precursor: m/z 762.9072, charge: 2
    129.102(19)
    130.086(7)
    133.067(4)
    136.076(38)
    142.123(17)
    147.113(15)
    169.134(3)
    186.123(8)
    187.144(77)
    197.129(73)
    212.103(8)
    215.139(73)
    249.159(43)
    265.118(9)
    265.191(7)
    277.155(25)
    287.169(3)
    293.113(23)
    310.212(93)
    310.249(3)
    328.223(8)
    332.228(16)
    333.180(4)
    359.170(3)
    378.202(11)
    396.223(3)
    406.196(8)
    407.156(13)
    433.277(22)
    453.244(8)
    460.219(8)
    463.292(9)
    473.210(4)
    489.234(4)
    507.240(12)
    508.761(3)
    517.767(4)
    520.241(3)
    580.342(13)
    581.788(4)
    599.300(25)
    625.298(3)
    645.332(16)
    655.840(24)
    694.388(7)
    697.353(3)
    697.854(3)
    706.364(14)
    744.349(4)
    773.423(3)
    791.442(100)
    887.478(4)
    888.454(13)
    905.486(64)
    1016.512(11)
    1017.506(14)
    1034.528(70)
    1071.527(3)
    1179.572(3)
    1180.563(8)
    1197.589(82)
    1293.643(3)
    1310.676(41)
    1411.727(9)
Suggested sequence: ITLYENPNFTGKK (high)
Molecular formula: C70H109N17O21
Calculated mass: 1523.7984 Da
Precursor error: +1.0 ppm
Intensity explained: 94%
Backbone bonds with an ion: 11 of 12
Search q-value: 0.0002
Observed mass: 1523.800 Da
Residues whose order the peaks leave open: G11-K12
Assignments:
    129.102(19) y1-H2O
    130.086(7) y1-NH3
    133.067(4) ?
    136.076(38) imm Y
    142.123(17) ?
    147.113(15) y1
    169.134(3) ?
    186.123(8) internal GK
    187.144(77) a2
    197.129(73) b2-H2O
    212.103(8) internal NP
    215.139(73) b2
    249.159(43) internal LY-CO
    265.118(9) internal YE-CO
    265.191(7) ?
    277.155(25) internal LY
    287.169(3) internal TGK
    293.113(23) internal YE
    310.212(93) b3-H2O
    310.249(3) ?
    328.223(8) b3
    332.228(16) y3
    333.180(4) ?
    359.170(3) internal PNF
    378.202(11) internal TLY
    396.223(3) y7++
    406.196(8) internal LYE
    407.156(13) internal YEN
    433.277(22) y4
    453.244(8) y8++
    460.219(8) internal PNFT
    463.292(9) ?
    473.210(4) ?
    489.234(4) ?
    507.240(12) ?
    508.761(3) y9-H2O++
    517.767(4) y9++
    520.241(3) internal LYEN
    580.342(13) y5
    581.788(4) ?
    599.300(25) y10++
    625.298(3) ?
    645.332(16) internal PNFTGK
    655.840(24) y11++
    694.388(7) y6
    697.353(3) y12-H2O++
    697.854(3) y12-NH3++
    706.364(14) y12++
    744.349(4) ?
    773.423(3) y7-H2O
    791.442(100) y7
    887.478(4) y8-H2O
    888.454(13) y8-NH3
    905.486(64) y8
    1016.512(11) y9-H2O
    1017.506(14) y9-NH3
    1034.528(70) y9
    1071.527(3) ?
    1179.572(3) y10-H2O
    1180.563(8) y10-NH3
    1197.589(82) y10
    1293.643(3) y11-NH3
    1310.676(41) y11
    1411.727(9) y12

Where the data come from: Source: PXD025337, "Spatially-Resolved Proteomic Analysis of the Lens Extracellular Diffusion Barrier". The sample material stems from Bos taurus. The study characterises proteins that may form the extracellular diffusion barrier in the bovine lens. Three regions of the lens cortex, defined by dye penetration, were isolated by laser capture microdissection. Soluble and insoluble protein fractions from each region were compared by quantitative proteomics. Sample conditions: material: lens cortex (laser capture microdissected). The proteins were cleaved with trypsin. Run on Q Exactive Plus, fragmented with HCD.